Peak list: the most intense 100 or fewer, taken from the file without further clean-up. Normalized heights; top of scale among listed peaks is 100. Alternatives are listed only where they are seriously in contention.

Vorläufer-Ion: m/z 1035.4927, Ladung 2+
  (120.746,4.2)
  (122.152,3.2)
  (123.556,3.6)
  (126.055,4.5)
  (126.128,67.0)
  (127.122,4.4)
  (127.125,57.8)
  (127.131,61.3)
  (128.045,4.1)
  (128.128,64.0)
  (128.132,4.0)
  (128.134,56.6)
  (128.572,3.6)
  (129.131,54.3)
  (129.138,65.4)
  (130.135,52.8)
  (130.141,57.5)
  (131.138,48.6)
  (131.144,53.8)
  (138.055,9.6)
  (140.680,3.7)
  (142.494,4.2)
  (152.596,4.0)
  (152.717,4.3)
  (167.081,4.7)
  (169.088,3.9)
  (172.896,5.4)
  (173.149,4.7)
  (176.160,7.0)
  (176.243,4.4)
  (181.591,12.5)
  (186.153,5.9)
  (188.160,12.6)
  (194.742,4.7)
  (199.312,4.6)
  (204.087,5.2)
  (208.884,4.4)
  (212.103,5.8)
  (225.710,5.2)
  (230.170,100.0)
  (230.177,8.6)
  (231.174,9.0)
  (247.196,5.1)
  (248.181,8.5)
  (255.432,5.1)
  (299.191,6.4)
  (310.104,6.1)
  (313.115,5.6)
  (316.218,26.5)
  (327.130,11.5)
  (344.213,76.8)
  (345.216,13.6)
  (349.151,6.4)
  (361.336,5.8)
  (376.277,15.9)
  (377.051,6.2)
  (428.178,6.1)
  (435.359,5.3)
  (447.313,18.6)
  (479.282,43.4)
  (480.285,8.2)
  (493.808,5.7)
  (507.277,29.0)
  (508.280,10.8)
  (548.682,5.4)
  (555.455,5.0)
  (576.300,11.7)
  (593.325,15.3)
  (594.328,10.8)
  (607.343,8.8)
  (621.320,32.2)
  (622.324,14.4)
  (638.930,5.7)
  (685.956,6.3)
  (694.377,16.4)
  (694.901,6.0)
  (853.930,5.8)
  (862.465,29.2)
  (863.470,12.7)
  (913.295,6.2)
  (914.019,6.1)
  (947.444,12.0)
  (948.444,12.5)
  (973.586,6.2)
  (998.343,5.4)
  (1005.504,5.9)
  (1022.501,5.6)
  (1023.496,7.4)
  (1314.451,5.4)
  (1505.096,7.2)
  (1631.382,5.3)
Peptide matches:
1) [+229.1629]-NYNPNDTC[+57.0215]PASC[+57.0215]AK[+229.1629], very high, 99%
Modifications: a TMT 6/10/11-plex tag on the N-terminus, carbamidomethylation on C8, carbamidomethylation on C12 and a TMT 6/10/11-plex tag on K14 | Intensity explained: 79% | Neutral mass: 2068.971 Da | Order not shown by the fragments: P4-D6, P9-A10
What each peak is: 230.17 [whole tag], 344.21 [b1], 126.13 [tag reporter], 129.14 [tag reporter], 128.13 [tag reporter], 127.13 [tag reporter], 127.13 [tag reporter], 130.14 [tag reporter], 128.13 [tag reporter], 129.13 [tag reporter], 131.14 [tag reporter], 130.14 [tag reporter], 131.14 [tag reporter], 479.28 [a2], 621.32 [b3], 862.47 [y6], 507.28 [b2], 316.22 [a1], 447.31 [y2], 694.38 [y4], 376.28 [y1], 593.33 [a3], 622.32 [b3 M+1], 345.22 [b1 M+1], 863.47 [y6 M+1], 948.44 [b6 M+1], 947.44 [b6], 327.13 [int. PND], 594.33 [a3 M+1], 508.28 [b2 M+1], 231.17 [whole tag M+1], 607.34 [y3], 480.29 [a2 M+1], 428.18 [int. PNDT], 212.10 [int. NP], 1022.50 [y7], 127.12 [tag reporter], 128.13 [tag reporter]

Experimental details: Source organism: Rattus norvegicus. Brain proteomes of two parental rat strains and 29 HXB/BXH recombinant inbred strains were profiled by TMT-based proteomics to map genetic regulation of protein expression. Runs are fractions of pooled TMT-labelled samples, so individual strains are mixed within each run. The sample: material: whole brain. The digesting enzyme was trypsin. Instrument used: Orbitrap Fusion. Fragmentation used: HCD.